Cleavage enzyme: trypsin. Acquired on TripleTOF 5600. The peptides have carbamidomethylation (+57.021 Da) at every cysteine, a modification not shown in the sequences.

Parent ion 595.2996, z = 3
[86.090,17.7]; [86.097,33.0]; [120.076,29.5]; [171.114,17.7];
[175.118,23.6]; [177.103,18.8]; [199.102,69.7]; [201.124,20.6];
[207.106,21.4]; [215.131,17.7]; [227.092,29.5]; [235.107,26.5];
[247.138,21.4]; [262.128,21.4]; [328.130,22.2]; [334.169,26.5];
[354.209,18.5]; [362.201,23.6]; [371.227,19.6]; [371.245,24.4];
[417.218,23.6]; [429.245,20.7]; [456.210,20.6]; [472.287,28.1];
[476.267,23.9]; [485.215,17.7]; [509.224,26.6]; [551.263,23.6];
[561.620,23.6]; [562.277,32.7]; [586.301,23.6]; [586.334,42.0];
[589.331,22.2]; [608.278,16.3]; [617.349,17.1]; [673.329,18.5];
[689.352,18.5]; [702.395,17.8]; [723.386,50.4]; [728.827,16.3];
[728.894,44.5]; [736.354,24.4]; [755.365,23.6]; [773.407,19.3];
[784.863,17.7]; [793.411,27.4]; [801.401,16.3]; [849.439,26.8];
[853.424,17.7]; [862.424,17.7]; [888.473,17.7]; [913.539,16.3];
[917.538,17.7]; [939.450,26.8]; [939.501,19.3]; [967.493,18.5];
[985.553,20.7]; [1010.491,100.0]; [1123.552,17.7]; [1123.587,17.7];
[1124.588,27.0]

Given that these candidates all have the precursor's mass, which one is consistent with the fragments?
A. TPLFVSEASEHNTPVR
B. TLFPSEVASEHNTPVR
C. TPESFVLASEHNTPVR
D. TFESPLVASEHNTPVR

C fits best. Ion matches (b and y): 9 for A, 8 for B, 11 for C and 8 for D.

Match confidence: confident, 99%
Peak identities:
mz,ion
175.12,y1
371.25,y3
472.29,y4
586.33,y5
723.39,y6
362.20,y6^2
939.45,y8
1010.49,y9
1123.59,y10
728.89,y13^2
793.41,y14^2
561.62,y15^3
354.21,y3-17
171.11,a2
371.23,int(VLAS)
86.10,L/I immonium